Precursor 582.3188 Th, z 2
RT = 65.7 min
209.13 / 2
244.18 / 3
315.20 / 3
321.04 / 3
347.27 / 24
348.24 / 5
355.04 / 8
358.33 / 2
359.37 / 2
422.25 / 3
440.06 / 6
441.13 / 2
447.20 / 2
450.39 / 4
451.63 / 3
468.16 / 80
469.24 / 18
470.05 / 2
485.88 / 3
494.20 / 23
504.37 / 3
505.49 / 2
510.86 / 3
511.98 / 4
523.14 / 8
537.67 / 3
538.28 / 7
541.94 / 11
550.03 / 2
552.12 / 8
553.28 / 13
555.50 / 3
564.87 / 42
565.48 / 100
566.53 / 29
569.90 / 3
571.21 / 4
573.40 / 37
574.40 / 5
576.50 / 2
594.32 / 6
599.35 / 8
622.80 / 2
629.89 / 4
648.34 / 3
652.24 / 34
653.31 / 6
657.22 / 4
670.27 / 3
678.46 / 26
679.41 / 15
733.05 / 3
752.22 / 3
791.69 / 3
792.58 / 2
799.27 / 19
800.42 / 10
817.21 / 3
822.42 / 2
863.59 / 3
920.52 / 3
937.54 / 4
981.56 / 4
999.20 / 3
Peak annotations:
244.18: b2
347.27: y3
355.04: b3-H2O
468.16: b4-H2O
494.20: y4
565.48: y5
566.53: y5 13C
573.40: parent-H2O^2+
599.35: b5
652.24: b6-H2O
670.27: b6
678.46: y6
799.27: b7-H2O
920.52: y8
Top hit: ENELIAFSLK (confidence 0.99)
Modified residues: none
Chemical formula: C53H86N12O17
Theoretical neutral mass: 1162.6234 Da
Precursor error: -0.3 ppm
Explained intensity: 60%
Cleavages seen: 5 of 9
From protein: Uncharacterized protein (SAMN02745229_02558, A0A1M5ZQ71)
Position in protein: 414-423
Organism: Butyrivibrio fibrisolvens
Stretches of unproven order: E1-N2, E3-L4, S8-K10

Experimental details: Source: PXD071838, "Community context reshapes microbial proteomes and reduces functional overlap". Enzyme used for proteolysis: trypsin. Fragmentation = CID. MS2 resolution: low (0.5 m/z tolerance).